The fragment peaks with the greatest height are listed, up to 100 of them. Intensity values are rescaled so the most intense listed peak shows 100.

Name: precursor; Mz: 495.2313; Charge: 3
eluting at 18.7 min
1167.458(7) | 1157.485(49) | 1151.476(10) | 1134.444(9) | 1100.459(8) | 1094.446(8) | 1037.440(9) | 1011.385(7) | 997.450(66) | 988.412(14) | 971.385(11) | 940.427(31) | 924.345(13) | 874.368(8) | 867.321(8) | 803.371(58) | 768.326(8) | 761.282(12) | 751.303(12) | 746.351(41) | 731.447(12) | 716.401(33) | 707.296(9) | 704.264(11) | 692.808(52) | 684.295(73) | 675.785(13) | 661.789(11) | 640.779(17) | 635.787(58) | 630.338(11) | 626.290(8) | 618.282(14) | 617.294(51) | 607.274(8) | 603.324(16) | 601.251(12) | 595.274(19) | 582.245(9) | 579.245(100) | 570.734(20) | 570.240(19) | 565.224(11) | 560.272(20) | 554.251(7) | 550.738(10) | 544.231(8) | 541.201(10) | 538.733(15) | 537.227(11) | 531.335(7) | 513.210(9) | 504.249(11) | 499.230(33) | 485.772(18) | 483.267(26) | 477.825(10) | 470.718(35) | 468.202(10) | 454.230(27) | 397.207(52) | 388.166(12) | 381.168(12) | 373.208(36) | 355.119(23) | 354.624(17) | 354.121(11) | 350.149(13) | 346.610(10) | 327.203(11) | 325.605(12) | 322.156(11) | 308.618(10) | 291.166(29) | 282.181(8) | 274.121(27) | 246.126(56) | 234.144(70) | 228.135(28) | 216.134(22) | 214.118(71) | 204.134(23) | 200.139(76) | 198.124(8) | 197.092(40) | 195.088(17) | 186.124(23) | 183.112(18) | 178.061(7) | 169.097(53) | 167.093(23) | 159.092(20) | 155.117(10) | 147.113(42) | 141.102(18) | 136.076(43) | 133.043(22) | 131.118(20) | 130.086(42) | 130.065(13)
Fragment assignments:
- y1-NH3+, 130.086
- immonium C(cam), 133.043
- immonium Y, 136.076
- y1+, 147.113
- immonium W, 159.092
- a2+, 186.124
- b2-NH3+, 197.092
- internal-NL-CO, 200.139
- b2+, 214.118
- y2-H2O+, 216.134
- internal-NL, 228.135
- y2+, 234.144
- internal-LC[+57.0215]-CO, 246.126
- internal-LC[+57.0215], 274.121
- internal-WY-CO, 322.156
- b3+, 327.203
- internal-WY, 350.149
- internal-H[+57.0215]W, 381.168
- internal-NLC[+57.0215], 388.166
- y3+, 397.207
- y6++, 470.718
- y7++, 499.230
- internal-WYY, 513.210
- internal-H[+57.0215]WY, 544.231
- y4+, 560.272
- y8-H2O++, 570.240
- y8-NH3++, 570.734
- y8++, 579.245
- internal-GH[+57.0215]WY, 601.251
- y9++, 635.787
- y10-NH3++, 684.295
- y10++, 692.808
- internal-H[+57.0215]WYY, 707.296
- y5+, 746.351
- y6+, 940.427
- y7+, 997.450
- y8+, 1157.485
What it could be:
- VNLC[+57.0215]GH[+57.0215]WYYSK (prob. 0.70)

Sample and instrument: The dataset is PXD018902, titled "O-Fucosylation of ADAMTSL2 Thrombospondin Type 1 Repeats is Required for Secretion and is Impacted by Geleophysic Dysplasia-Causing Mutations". Origin (species): Mus musculus. The study maps glycan modifications on the thrombospondin type 1 repeats of ADAMTSL2, including O-fucosylation, glucose-fucose elongation, C-mannosylation and N-glycosylation. Recombinant mouse ADAMTSL2 (wild type or the geleophysic dysplasia mutant S641L) was expressed in HEK293T cells, purified and digested with trypsin or chymotrypsin for glycopeptide mass spectrometry. Sample details: strain: HEK293T (expression host); material: purified recombinant ADAMTSL2-Myc-6xHis protein. The proteins underwent trypsin digestion. Peptides were fragmented with HCD and the spectra were recorded on Q Exactive.